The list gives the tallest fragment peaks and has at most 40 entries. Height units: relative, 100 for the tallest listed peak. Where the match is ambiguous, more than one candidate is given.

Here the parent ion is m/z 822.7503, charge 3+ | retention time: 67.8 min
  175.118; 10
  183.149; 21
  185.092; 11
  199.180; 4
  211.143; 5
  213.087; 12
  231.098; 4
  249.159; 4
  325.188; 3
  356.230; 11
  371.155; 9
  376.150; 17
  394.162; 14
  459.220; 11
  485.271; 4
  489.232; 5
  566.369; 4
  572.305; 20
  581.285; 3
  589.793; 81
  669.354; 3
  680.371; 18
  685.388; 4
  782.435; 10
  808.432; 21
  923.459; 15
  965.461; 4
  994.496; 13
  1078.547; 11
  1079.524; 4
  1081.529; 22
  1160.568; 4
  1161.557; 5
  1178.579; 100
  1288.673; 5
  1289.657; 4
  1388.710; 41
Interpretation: ETYLSEK[+114.0429]IPIPSADQGTFSLR [fairly confident, 90%]
Mass error: -6.0 ppm
Explained intensity: 93%
Order taken from the database: E1-T2, L4-K7, P9-I10, G16-L20
Peaks accounted for: 175.118: y1; 680.371: y6; 808.432: y7; 923.459: y8; 994.496: y9; 1081.529: y10; 1178.579: y11; 589.793: y11^2+; 1388.710: y13; 231.098: b2; 394.162: b3; 965.461: b7; 1078.547: b8; 1288.673: b10; 1160.568: y11-H2O; 1161.557: y11-NH3; 581.285: y11-NH3^2+; 213.087: b2-H2O; 376.150: b3-H2O; 489.232: b4-H2O; 183.149: int. IP-CO; 185.092: int. PS; 211.143: int. IP; 356.230: int. K[+114.0429]I; 371.155: int. PSAD; 459.220: int. SEK[+114.0429]; 485.271: int. EK[+114.0429]I; 566.369: int. K[+114.0429]IPI; 572.305: int. LSEK[+114.0429]

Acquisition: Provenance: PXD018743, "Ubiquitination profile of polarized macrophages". Sample source (organism): Mus musculus. The sample: material: macrophages; treatment: interleukin-4; extract: K-ε-GG ubiquitin remnant peptide enrichment. The proteins underwent trypsin digestion. These are HCD spectra acquired on Q Exactive.